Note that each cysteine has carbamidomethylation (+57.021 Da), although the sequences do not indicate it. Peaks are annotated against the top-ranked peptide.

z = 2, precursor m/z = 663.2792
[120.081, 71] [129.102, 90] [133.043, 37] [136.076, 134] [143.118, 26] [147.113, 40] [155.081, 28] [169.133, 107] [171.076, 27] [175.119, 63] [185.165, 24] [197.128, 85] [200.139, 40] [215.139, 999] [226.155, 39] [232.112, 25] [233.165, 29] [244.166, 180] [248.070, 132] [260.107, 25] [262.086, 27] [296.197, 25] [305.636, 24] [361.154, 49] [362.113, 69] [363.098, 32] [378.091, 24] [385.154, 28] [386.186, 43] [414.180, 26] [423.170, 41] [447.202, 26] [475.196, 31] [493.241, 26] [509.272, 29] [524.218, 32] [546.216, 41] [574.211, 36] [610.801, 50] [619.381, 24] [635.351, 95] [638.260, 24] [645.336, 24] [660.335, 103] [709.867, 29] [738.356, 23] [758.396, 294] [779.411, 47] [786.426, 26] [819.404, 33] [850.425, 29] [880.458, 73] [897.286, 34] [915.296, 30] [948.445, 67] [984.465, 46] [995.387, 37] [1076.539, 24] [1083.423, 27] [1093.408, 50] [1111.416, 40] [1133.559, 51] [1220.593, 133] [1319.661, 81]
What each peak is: imm(C(cam)) 133.043, imm(Y) 136.076, y2-H2O+ 197.128, y2+ 215.139, y3-H2O+ 296.197, CCG internal 378.091, CGPV internal 414.180, b8-H2O+ 897.286, b8+ 915.296, a10+ 1083.423, b10-H2O+ 1093.408, b10+ 1111.416
First choice: SEGTYCCGPVPV
Confidence in the match: tentative, 60%

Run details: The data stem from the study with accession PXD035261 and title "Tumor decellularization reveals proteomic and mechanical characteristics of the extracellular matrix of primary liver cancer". The sample is from Homo sapiens. Protein digestion was performed with trypsin. The spectra come from Orbitrap Fusion Lumos, and fragmentation was by HCD.